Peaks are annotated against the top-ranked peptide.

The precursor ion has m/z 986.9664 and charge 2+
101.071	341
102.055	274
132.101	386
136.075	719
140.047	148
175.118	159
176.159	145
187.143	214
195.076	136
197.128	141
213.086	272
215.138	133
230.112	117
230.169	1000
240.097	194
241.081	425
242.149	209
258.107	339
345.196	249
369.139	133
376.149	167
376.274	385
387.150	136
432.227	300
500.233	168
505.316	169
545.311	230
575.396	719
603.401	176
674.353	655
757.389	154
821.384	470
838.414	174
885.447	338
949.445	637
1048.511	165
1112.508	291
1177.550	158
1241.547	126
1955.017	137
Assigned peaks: 132.101 = y1+, 432.227 = b2+, 545.311 = b3+, 674.353 = b4+, 821.384 = b5+, 949.445 = b6+, 1112.508 = b7+, 1241.547 = b8+, 500.233 = y4-H2O+, 757.389 = b5-CH4SO+, 885.447 = b6-CH4SO+, 1048.511 = b7-CH4SO+, 1177.550 = b8-CH4SO+, 369.139 = internal-QEE-H2O, 387.150 = internal-QEE, 101.071 = imm Q, 102.055 = imm E, 136.075 = imm Y, 230.169 = tag ion
ID: [TMT6plex]-SDLEM[Oxidation]QYETLQEEL
Certainty: secure
Chemical formula: C81[13C]4H134N17[15N]O33S | Calculated mass: 1971.9186 Da | Bonds covered: 8 of 13 | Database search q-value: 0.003 | Species: Homo sapiens | Termini: one end was not made by the enzyme

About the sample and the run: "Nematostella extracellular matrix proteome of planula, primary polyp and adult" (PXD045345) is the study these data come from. The sample material stems from Nematostella vectensis. Sample conditions: material: decellularized mesoglea (extracellular matrix). Proteins were digested with trypsin. Spectra from Q Exactive.